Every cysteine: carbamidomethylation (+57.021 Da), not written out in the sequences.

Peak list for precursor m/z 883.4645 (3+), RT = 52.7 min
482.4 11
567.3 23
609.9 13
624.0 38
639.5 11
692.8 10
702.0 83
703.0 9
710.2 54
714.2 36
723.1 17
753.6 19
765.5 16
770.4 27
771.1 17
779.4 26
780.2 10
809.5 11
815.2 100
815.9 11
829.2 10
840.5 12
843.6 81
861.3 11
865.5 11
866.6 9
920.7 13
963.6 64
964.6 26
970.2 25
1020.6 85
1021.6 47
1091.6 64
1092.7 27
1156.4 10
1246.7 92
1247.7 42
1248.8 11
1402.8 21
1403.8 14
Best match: TVVDLHAEHMIPTIAGPGVATSLYR (99%)
PTMs: none
Calculated monoisotopic mass: 2647.3792 Da
Share of listed intensity explained: 80%
Cleavages seen: 11 of 24
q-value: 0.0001
Protein: Uncharacterized protein (Tb08.28L1.320, Q57YY3)
Position in protein: 406-430
Neutral mass: 2647.372 Da
Order taken from the database: T1-E8, H9-M10, P12-T13, P17-G18, T21-L23, Y24-R25
Annotation: 482.4 y9²⁺ or b13³⁺; 567.3 b10²⁺; 624.0 b11²⁺; 639.5 y5; 702.0 y14²⁺; 723.1 b13²⁺; 770.4 b14-H2O²⁺; 779.4 b14²⁺; 809.5 y7; 815.2 b15²⁺; 843.6 b16²⁺; 865.5 b8; 920.7 b18²⁺; 963.6 y9; 964.6 y9 13C; 970.2 b19²⁺; 1020.6 y10; 1021.6 y10 13C; 1091.6 y11; 1092.7 y11 13C; 1156.4 b23²⁺; 1246.7 b11; 1247.7 b11 13C; 1402.8 y14; 1403.8 y14 13C

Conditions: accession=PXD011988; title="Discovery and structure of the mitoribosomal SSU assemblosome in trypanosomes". The biological source of the sample is Trypanosoma brucei brucei TREU927. Sample conditions: strain: TREU927; material: affinity-purified mitoribosomal small subunit assembly intermediate. Digest: trypsin. MS used: LTQ Orbitrap Elite. Expect fragment mass errors of up to 0.5 m/z.